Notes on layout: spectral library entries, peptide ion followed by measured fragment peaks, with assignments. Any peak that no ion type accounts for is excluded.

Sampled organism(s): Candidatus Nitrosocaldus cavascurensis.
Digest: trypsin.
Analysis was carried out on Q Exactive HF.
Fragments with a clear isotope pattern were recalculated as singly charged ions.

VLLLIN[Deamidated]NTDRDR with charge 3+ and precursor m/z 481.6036
m/z 112.087 | y 0.022 | id imm. R-NH3
m/z 175.119 | y 0.234 | id y1
m/z 185.165 | y 0.479 | id a2
m/z 199.180 | y 0.203 | id internal LL-CO
m/z 213.160 | y 0.332 | id b2
m/z 223.627 | y 0.032 | id y3(2+)
m/z 227.175 | y 0.141 | id internal LL
m/z 290.146 | y 0.023 | id y2
m/z 326.243 | y 0.055 | id b3
m/z 340.260 | y 0.028 | id internal LLL
m/z 380.173 | y 0.022 | id y6-NH3(2+)
m/z 428.236 | y 0.020 | id y3-H2O
m/z 437.686 | y 0.030 | id y7-NH3(2+)
m/z 446.244 | y 0.018 | id y3
m/z 776.364 | y 0.647 | id y6
m/z 873.377 | y 0.021 | id y7-H2O
m/z 874.369 | y 0.099 | id y7-NH3
m/z 891.391 | y 0.660 | id y7
m/z 987.450 | y 0.095 | id y8-NH3
m/z 1004.474 | y 0.431 | id y8
m/z 1117.560 | y 0.518 | id y9
m/z 1212.629 | y 0.034 | id y10-H2O
m/z 1230.643 | y 1.000 | id y10
m/z 1343.731 | y 0.188 | id y11
Confidence: probable

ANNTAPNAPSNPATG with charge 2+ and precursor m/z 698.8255
m/z 141.102 | y 0.161 | id internal AP-CO
m/z 169.097 | y 0.337 | id internal AP
m/z 177.087 | y 0.541 | id y2
m/z 186.088 | y 0.192 | id b2
m/z 212.103 | y 0.242 | id internal PN
m/z 216.098 | y 0.192 | id internal NT
m/z 229.093 | y 0.145 | id internal NN
m/z 252.134 | y 0.123 | id internal TAP-H2O
m/z 270.145 | y 0.269 | id internal TAP
m/z 281.125 | y 0.188 | id internal PSN-H2O
m/z 283.140 | y 0.465 | id internal APN
m/z 299.133 | y 0.507 | id internal PSN
m/z 327.166 | y 0.509 | id y4-H2O
m/z 345.177 | y 0.754 | id y4
m/z 370.172 | y 0.104 | id internal NAPS
m/z 383.168 | y 0.423 | id b4-H2O
m/z 401.178 | y 0.250 | id b4
m/z 454.204 | y 0.631 | id b5-H2O
m/z 455.187 | y 0.171 | id b5-NH3
m/z 467.225 | y 0.342 | id internal PNAPS
m/z 472.215 | y 0.576 | id b5
m/z 568.274 | y 0.252 | id internal PSNPAT
m/z 581.268 | y 0.856 | id internal PNAPSN
m/z 625.294 | y 0.368 | id y7-H2O
m/z 643.305 | y 1.000 | id y7
m/z 714.341 | y 0.150 | id y8
m/z 736.339 | y 0.110 | id b8-H2O
m/z 737.317 | y 0.328 | id b8-NH3
m/z 754.348 | y 0.401 | id b8
m/z 907.428 | y 0.152 | id y10-H2O
m/z 908.417 | y 0.113 | id y10-NH3
m/z 925.440 | y 0.816 | id y10
m/z 1035.453 | y 0.141 | id b11-NH3
m/z 1052.474 | y 0.327 | id b11
Confidence: secure

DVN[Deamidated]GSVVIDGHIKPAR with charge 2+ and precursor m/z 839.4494
m/z 175.119 | y 0.088 | id y1
m/z 187.108 | y 0.328 | id a2
m/z 215.103 | y 0.080 | id b2
m/z 226.119 | y 0.022 | id internal GSV-H2O
m/z 242.077 | y 0.047 | id internal N[Deamidated]GS-H2O
m/z 244.129 | y 0.020 | id internal GSV
m/z 260.088 | y 0.072 | id internal N[Deamidated]GS
m/z 343.209 | y 0.477 | id y3
m/z 359.157 | y 0.070 | id a4
m/z 387.151 | y 0.038 | id b4
m/z 423.198 | y 0.020 | id internal IDGH
m/z 446.186 | y 0.029 | id a5
m/z 456.172 | y 0.116 | id b5-H2O
m/z 471.304 | y 0.242 | id y4
m/z 474.182 | y 0.095 | id b5
m/z 545.255 | y 0.040 | id a6
m/z 555.240 | y 0.124 | id b6-H2O
m/z 573.252 | y 0.133 | id b6
m/z 584.388 | y 0.103 | id y5
m/z 644.322 | y 0.020 | id a7
m/z 646.382 | y 0.060 | id y12(2+)
m/z 654.311 | y 0.027 | id b7-H2O
m/z 665.885 | y 0.021 | id y13-H2O(2+)
m/z 672.321 | y 0.060 | id b7
m/z 721.447 | y 0.083 | id y6
m/z 778.468 | y 0.645 | id y7
m/z 893.495 | y 0.506 | id y8
m/z 900.427 | y 0.027 | id b9
m/z 1006.578 | y 0.827 | id y9
m/z 1066.515 | y 0.020 | id a11
m/z 1094.509 | y 0.077 | id b11
m/z 1105.648 | y 0.719 | id y10
m/z 1179.603 | y 0.031 | id a12
m/z 1204.718 | y 0.219 | id y11
m/z 1207.588 | y 0.078 | id b12
m/z 1291.754 | y 0.116 | id y12
m/z 1335.679 | y 0.079 | id b13
m/z 1348.770 | y 0.482 | id y13
m/z 1445.779 | y 0.111 | id y14-H2O
m/z 1463.797 | y 1.000 | id y14
m/z 1562.865 | y 0.199 | id y15
m/z 1677.901 | y 0.953 | id precursor
Confidence: secure

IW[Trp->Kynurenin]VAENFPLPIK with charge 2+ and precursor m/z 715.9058
m/z 120.081 | y 0.034 | id imm. F
m/z 129.102 | y 0.040 | id y1-H2O
m/z 130.086 | y 0.058 | id y1-NH3
m/z 147.113 | y 0.148 | id y1
m/z 171.113 | y 0.042 | id internal VA
m/z 183.149 | y 0.073 | id internal PL-CO
m/z 201.087 | y 0.020 | id internal AE
m/z 211.144 | y 0.115 | id internal PL
m/z 244.092 | y 0.018 | id internal EN
m/z 245.128 | y 0.021 | id internal FP
m/z 260.196 | y 0.035 | id y2
m/z 262.155 | y 0.058 | id internal W[Trp->Kynurenin]V-CO
m/z 290.150 | y 0.042 | id internal W[Trp->Kynurenin]V
m/z 300.154 | y 0.030 | id internal VAE
m/z 304.165 | y 0.879 | id b2
m/z 339.238 | y 0.033 | id y3-H2O
m/z 357.249 | y 0.582 | id y3
m/z 359.171 | y 0.027 | id internal NFP
m/z 361.186 | y 0.026 | id internal W[Trp->Kynurenin]VA
m/z 403.233 | y 0.176 | id b3
m/z 421.280 | y 0.032 | id internal PLPI
m/z 462.198 | y 0.058 | id internal AENF
m/z 470.334 | y 0.040 | id y4
m/z 567.386 | y 0.462 | id y5
m/z 828.496 | y 0.188 | id y7
m/z 939.530 | y 0.038 | id y8-H2O
m/z 957.540 | y 0.265 | id y8
m/z 1010.563 | y 0.019 | id y9-H2O
m/z 1011.545 | y 0.022 | id y9-NH3
m/z 1028.577 | y 1.000 | id y9
m/z 1127.646 | y 0.914 | id y10
m/z 1300.691 | y 0.018 | id y11-NH3
m/z 1317.716 | y 0.030 | id y11
Confidence: probable